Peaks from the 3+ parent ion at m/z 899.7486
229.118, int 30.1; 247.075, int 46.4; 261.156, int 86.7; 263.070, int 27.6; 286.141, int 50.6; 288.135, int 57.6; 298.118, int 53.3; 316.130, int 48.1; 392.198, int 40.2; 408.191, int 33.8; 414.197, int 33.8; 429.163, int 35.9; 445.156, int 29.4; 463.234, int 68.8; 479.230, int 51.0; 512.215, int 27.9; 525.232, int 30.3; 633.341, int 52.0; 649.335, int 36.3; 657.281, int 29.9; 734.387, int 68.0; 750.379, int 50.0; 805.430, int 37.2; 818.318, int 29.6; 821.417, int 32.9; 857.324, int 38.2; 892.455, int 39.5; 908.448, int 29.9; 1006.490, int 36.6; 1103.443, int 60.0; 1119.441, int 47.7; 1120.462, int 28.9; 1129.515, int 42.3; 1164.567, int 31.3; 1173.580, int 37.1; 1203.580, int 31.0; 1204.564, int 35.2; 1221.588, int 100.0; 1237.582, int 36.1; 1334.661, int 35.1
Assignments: internal LD 229.118 | internal MD 247.075 | y(2) 261.156 | internal DM[+15.9949] 263.070 | internal GLD 286.141 | a(2) 288.135 | b(2)-H2O 298.118 | b(2) 316.130 | y(3) 392.198 | internal QGLD 414.197 | b(3)-H2O 429.163 | y(4) 463.234 | y(6) 633.341 | y(7) 734.387 | y(8) 805.430 | b(6) 818.318 | b(7)-H2O 857.324 | y(9) 892.455 | y(10) 1006.490 | b(9) 1103.443 | y(12) 1164.567 | y(13)-H2O 1203.580 | y(13)-NH3 1204.564 | y(13) 1221.588 | y(14) 1334.661
Peptide: EWMDQQGLDM[+15.9949]LLGGTNSATGLAMNK - probable
Modified residues: oxidation on M10
Elemental formula: C112H181N31O40S3
Error: -0.2 ppm
Backbone bonds with an ion: 14 of 24
From protein: ABC-type transporter, periplasmic component (Rmet_3518, Q1LHI6)
Residues: 91-115
Measured neutral mass: 2696.224 Da
Order taken from the database: E1-W2, M3-Q6, G7-D9, M10-L11, G14-T15, G20-L21, N24-K25

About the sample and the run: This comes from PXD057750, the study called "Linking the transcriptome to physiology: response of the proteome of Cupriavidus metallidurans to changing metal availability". Source organism: Cupriavidus metallidurans CH34. Sample details: medium: Tris-buffered mineral salt medium with sodium gluconate. Cleaved with trypsin. Mass spectrometer: Orbitrap Exploris 480. Fragmentation method: HCD.